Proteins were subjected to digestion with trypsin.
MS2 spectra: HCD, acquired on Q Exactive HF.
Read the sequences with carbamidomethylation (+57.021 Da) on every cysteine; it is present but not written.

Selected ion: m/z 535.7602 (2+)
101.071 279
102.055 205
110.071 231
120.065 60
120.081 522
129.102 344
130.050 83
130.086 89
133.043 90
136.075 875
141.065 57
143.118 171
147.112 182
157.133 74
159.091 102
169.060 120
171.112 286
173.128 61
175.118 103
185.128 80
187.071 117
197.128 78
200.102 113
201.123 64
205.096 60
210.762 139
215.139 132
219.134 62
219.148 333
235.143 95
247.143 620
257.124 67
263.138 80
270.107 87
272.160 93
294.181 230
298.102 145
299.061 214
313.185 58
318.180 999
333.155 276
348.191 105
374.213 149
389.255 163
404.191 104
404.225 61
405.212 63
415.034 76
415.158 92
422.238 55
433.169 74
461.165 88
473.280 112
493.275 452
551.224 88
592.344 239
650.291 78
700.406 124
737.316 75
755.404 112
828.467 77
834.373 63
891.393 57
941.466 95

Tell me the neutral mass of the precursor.
Computed: 1069.506 Da. Method: (m/z − 1.00728) × 2.

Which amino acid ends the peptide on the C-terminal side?
Lysine, written K.

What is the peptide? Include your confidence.
EGEYVAQFK [confident]

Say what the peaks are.
147.112 -> y1 +K, 294.181 -> y2 +F, 422.238 -> y3 +Q, 493.275 -> y4 +A, 247.143 -> y4++, 592.344 -> y5 +V, 755.404 -> y6 +Y, 941.466 -> y8 +GE, 187.071 -> b2 +EG, 129.102 -> y1-H2O, 130.086 -> y1-NH3, 404.225 -> y3-H2O, 405.212 -> y3-NH3, 169.060 -> b2-H2O, 298.102 -> b3-H2O, 461.165 -> b4-H2O, 102.055 -> a1, 101.071 -> immonium Q, 120.081 -> immonium F, 136.075 -> immonium Y

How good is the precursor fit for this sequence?
The theoretical value, m/z 535.7613, yields a relative error of -2.0 ppm.